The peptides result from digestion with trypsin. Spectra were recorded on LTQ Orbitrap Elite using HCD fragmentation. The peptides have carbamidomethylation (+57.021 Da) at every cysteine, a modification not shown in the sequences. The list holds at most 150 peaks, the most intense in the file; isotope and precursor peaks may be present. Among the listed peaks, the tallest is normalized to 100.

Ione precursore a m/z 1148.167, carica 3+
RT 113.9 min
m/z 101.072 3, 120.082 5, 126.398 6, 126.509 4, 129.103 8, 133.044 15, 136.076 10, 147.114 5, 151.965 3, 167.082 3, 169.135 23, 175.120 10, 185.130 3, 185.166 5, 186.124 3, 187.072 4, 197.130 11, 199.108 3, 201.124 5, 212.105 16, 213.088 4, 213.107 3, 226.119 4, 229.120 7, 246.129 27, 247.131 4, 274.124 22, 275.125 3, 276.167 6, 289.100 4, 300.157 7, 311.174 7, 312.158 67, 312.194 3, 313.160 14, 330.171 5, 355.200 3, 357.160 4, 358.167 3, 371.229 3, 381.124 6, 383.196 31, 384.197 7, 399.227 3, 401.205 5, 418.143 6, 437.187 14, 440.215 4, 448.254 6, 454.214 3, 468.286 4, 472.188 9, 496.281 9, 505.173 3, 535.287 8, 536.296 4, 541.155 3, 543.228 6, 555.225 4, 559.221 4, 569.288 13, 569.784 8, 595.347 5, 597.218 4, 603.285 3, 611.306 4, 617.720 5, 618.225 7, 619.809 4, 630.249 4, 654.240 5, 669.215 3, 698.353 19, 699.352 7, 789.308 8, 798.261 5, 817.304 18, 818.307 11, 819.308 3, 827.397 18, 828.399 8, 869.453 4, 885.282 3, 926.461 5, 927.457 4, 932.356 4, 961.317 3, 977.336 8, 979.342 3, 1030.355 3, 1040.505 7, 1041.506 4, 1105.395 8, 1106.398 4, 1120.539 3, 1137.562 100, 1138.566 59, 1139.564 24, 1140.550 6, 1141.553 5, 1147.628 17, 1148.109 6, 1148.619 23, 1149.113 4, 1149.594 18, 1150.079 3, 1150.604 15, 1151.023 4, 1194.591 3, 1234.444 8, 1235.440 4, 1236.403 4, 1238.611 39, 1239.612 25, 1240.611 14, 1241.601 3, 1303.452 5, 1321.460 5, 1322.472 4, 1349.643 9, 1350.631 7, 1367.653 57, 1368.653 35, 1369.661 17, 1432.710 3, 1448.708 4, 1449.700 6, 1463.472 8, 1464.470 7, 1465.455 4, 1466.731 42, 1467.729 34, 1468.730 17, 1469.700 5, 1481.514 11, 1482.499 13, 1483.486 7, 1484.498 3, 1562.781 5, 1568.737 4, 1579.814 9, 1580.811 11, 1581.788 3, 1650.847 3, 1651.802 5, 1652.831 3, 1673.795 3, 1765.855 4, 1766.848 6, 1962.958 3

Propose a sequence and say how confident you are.
CIYCGYCQESCPVDAIVETPNVEYSTATR
Assignment confidence: very strong, 99%

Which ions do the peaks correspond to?
imm(Q) = 101.072 | a(1) = 133.044 | imm(Y) = 136.076 | internal PV-CO = 169.135 | y(1) = 175.120 | internal AI = 185.130 | internal DA = 187.072 | internal PV = 197.130 | internal TP = 199.108 | internal VE-CO = 201.124 | internal PN = 212.105 | internal PN+i = 213.107 | internal VE = 229.120 | a(2) = 246.129 | a(2)+i = 247.131 | b(2) = 274.124 | b(2)+i = 275.125 | y(2) = 276.167 | internal CQ = 289.100 | internal DAI = 300.157 | internal PNV = 311.174 | internal PVD = 312.158 | internal PVD+i = 313.160 | internal VET = 330.171 | internal CPV = 357.160 | internal YCG = 381.124 | internal PVDA = 383.196 | internal PVDA+i = 384.197 | internal VDAI = 399.227 | internal CQE = 418.143 | b(3) = 437.187 | internal PNVE = 440.215 | y(4) = 448.254 | internal CPVD = 472.188 | internal PVDAI = 496.281 | internal CQES = 505.173 | y(5) = 535.287 | internal CGYC = 541.155 | y(10)(2+) = 569.288 | internal PVDAIV = 595.347 | b(4) = 597.218 | internal PNVEY = 603.285 | y(11)-NH3(2+) = 611.306 | y(11)(2+) = 619.809 | b(5) = 654.240 | y(6) = 698.353 | y(6)+i = 699.352 | a(6) = 789.308 | b(6) = 817.304 | b(6)+i = 818.307 | b(6)+2i = 819.308 | y(7) = 827.397 | y(7)+i = 828.399 | y(8) = 926.461 | y(8)+i = 927.457 | b(7) = 977.336 | y(9) = 1040.505 | y(9)+i = 1041.506 | b(8) = 1105.395 | b(8)+i = 1106.398 | y(10)-NH3 = 1120.539 | y(10) = 1137.562 | y(10)+i = 1138.566 | y(10)+2i = 1139.564 | b(9) = 1234.444 | b(9)+i = 1235.440 | y(11) = 1238.611 | y(11)+i = 1239.612 | y(11)+2i = 1240.611 | b(10)-H2O = 1303.452 | b(10) = 1321.460 | b(10)+i = 1322.472 | y(12)-H2O = 1349.643 | y(12) = 1367.653 | y(12)+i = 1368.653 | y(12)+2i = 1369.661 | y(13)-H2O = 1448.708 | y(13)-NH3 = 1449.700 | b(11)-H2O = 1463.472 | b(11)-H2O+i = 1464.470 | y(13) = 1466.731 | y(13)+i = 1467.729 | y(13)+2i = 1468.730 | b(11) = 1481.514 | y(14)-NH3 = 1562.781 | y(14) = 1579.814 | y(14)+i = 1580.811 | y(15) = 1650.847 | y(16) = 1765.855 | y(16)+i = 1766.848

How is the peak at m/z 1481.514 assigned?
The peak at m/z 1481.514 is b(11): the first 11 residues (CIYCGYCQESC), charge 1+.

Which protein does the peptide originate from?
4Fe-4S ferredoxin-type domain-containing protein (CAALFM_C109020WA, A0A1D8PEH4), residues 187 to 215.

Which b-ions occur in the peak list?
b2, b3, b4, b5, b6, b7, b8, b9, b10 and b11.